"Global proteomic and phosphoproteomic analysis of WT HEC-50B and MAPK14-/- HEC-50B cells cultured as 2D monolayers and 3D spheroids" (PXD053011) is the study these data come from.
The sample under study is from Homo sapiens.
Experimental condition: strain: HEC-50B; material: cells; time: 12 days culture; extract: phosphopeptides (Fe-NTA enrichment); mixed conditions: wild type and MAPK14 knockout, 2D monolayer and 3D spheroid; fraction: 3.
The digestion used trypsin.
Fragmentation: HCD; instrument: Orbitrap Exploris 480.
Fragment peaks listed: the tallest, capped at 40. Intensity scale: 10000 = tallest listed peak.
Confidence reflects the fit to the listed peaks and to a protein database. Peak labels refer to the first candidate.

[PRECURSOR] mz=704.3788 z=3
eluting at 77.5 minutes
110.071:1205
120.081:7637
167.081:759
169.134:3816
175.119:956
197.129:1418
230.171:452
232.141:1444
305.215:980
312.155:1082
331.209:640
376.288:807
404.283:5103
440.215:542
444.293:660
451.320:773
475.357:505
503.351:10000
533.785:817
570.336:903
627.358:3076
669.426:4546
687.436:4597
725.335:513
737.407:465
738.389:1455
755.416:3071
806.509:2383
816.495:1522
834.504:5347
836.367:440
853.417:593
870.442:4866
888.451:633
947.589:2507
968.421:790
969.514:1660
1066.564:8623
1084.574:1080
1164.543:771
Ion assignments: 120.081 = imm F | 169.134 = int. VP-CO | 175.119 = y(1)+ | 197.129 = int. VP | 232.141 = y(2)+ | 305.215 = tag ion | 312.155 = int. PVD | 331.209 = y(3)+ | 376.288 = a(1)+ | 404.283 = b(1)+ | 440.215 = int. PVDQ | 444.293 = y(4)+ | 475.357 = a(2)+ | 503.351 = b(2)+ | 533.785 = y(11)-H3PO4++ | 570.336 = y(6)-H3PO4+ | 627.358 = y(7)-H3PO4+ | 669.426 = b(4)-H2O+ | 687.436 = b(4)+ | 725.335 = y(7)+ | 755.416 = y(8)-H3PO4+ | 806.509 = a(5)+ | 816.495 = b(5)-H2O+ | 834.504 = b(5)+ | 836.367 = y(8)-NH3+ | 870.442 = y(9)-H3PO4+ | 947.589 = b(6)+ | 968.421 = y(9)+ | 969.514 = y(10)-H3PO4+ | 1066.564 = y(11)-H3PO4+ | 1164.543 = y(11)+
Assignment: (+304.21)-VVPSFLPVDQGGS(+79.97)LVGR
Est. probability: 99%
PTMs: a TMTpro tag on the N-terminus and phosphorylation on S13; Formula: C86[13C]7H153N22[15N]2O29P; Precursor mass error: -0.1 ppm; Intensity explained: 92%; Source protein: Desmoglein-2 (DSG2, Q14126); Protein positions: 668-684